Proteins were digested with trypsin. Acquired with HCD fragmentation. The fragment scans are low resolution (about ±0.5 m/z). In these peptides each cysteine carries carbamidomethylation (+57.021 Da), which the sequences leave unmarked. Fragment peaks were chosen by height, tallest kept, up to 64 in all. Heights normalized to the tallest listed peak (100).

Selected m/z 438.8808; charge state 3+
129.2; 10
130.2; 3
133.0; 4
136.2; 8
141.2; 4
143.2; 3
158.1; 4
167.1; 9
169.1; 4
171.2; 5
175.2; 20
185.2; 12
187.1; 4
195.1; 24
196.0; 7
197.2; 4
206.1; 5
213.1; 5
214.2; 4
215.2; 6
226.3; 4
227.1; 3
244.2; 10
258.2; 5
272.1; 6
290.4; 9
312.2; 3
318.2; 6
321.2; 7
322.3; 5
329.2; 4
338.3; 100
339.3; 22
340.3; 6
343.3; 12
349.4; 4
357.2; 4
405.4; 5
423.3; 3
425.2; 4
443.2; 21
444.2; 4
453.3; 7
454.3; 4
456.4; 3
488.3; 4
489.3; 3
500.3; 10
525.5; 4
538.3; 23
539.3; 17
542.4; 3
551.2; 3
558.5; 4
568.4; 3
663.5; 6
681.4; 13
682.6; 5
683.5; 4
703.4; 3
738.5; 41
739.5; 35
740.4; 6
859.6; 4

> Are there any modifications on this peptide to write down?
None.

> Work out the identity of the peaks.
{"167.1": "y3++", "175.2": "y1", "258.2": "b2", "343.3": "b7++", "423.3": "y9++", "443.2": "b9++"}

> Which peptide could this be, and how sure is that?
QEPDGGTSLPTGR, probable

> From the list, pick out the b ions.
b2, b7 and b9.

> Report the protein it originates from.
PASTA domain-containing protein (DR_0350, Q9RXG3), residues 274 to 286.

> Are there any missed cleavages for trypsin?
Zero missed sites.